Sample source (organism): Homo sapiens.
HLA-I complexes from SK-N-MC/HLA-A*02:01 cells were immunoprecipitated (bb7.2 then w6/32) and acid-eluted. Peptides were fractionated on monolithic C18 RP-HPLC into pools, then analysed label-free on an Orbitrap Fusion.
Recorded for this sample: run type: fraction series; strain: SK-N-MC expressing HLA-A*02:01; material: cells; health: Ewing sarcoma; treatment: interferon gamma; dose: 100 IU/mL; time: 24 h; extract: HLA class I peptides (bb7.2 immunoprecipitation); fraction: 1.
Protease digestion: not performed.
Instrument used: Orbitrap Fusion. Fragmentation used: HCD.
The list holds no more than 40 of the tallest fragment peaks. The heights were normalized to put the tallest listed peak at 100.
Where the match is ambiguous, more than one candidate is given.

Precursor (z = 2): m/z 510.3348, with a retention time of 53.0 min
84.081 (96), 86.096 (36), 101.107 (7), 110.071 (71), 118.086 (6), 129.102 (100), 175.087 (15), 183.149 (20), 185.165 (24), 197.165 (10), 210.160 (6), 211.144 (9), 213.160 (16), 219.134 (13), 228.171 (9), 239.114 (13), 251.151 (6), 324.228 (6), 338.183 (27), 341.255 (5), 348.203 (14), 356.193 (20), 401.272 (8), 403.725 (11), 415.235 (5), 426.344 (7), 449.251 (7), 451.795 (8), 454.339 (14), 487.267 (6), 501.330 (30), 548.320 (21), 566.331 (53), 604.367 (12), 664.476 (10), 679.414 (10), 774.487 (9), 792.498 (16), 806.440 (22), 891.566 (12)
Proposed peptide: KVLIPLHTV, probability 0.99
Modified residues: none | Molecular formula: C49H86N12O11 | Calculated mass: 1018.6539 Da | Precursor error: +1.1 ppm | Bonds covered: 7 of 8 | Protein match: Serine/threonine-protein phosphatase 2A 56 kDa regulatory subunit epsilon isoform (PPP2R5E, Q16537) | Residues: 266-274 | Organism: Homo sapiens | Precursor neutral mass: 1018.655 Da | Residues whose order the peaks leave open: P5-L6
Peak assignments: 118.086 y(1), 219.134 y(2), 356.193 y(3), 566.331 y(5), 679.414 y(6), 792.498 y(7), 891.566 y(8), 228.171 b(2), 341.255 b(3), 454.339 b(4), 664.476 b(6), 401.272 b(7)(2+), 451.795 b(8)(2+), 338.183 y(3)-H2O, 548.320 y(5)-H2O, 774.487 y(7)-H2O, 210.160 b(2)-H2O, 211.144 b(2)-NH3, 324.228 b(3)-NH3, 101.107 a(1), 426.344 a(4), 501.330 precursor-H2O(2+), 185.165 int VL-CO, 213.160 int VL, 239.114 int HT, 251.151 int LH, 348.203 int PLH, 449.251 int PLHT, 84.081 Imm-K-NH3, 86.096 Imm-L/I, 110.071 Imm-H